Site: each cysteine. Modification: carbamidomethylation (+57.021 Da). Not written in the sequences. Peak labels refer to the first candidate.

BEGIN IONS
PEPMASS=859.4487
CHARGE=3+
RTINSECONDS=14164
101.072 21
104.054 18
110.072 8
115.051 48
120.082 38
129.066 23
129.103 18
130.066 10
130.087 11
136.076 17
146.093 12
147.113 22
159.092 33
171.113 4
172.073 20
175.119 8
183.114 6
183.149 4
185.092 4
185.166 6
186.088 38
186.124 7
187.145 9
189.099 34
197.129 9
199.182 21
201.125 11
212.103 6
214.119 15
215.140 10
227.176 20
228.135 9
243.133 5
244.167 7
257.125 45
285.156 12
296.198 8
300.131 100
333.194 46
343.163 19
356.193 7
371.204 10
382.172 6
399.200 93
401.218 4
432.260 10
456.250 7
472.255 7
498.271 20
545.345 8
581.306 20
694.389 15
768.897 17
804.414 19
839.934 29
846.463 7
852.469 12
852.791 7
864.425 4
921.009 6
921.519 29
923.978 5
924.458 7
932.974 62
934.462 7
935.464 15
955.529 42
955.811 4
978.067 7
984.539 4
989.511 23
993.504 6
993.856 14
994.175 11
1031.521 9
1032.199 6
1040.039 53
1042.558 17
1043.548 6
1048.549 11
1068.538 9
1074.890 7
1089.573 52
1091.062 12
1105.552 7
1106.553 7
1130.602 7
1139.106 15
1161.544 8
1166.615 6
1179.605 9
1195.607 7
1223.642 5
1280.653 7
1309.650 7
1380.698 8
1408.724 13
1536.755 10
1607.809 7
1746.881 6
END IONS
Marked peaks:
147.113	y1
333.194	y2
432.260	y3
545.345	y4
955.529	y8
1042.558	y9
1280.653	y11
1408.724	y13
768.897	y15^2
1607.809	y16
804.414	y16^2
839.934	y17^2
932.974	y18^2
989.511	y19^2
1040.039	y20^2
1089.573	y21^2
1139.106	y22^2
115.051	b1
172.073	b2
300.131	b3
399.200	b4
498.271	b5
129.103	y1-H2O
130.087	y1-NH3
923.978	y18-H2O^2
924.458	y18-NH3^2
1031.521	y20-NH3^2
1130.602	y22-NH3^2
382.172	b4-NH3
581.306	b6-H2O
694.389	b7-H2O
1380.698	b15-NH3
371.204	a4
129.066	AG internal
183.114	VT-H2O internal
185.092	SP internal
186.088	GQ internal
187.145	TI-CO internal
197.129	TI-H2O internal
201.125	VT internal
215.140	TI internal
228.135	QV internal
257.125	AGAG internal
285.156	GQV internal
401.218	TIW internal
472.255	TIWA internal
101.072	Q immonium
110.072	H immonium
159.092	W immonium
Top candidate: [Carbamyl]-AGQVVTIWAAGAGATHSPPTDLVWK
Confidence: confident, 99%
PTMs: carbamylation on the N-terminus; Elemental formula: C117H178N32O34; Precursor error: +2.3 ppm; Explained intensity: 67%; Cleavages seen: 18 of 24; Source protein: Prelamin-A/C (LMNA, P02545); Position in protein: 491-515; Protein's organism: Homo sapiens; Measured neutral mass: 2575.324 Da; Residues whose order the peaks leave open: G11-A12, G13-A14, T15-H16, P18-D21

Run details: The sample was taken from Homo sapiens. Recorded for this sample: material: cell line; strain: IGROV1. The digest was prepared with trypsin. Fragmentation | HCD.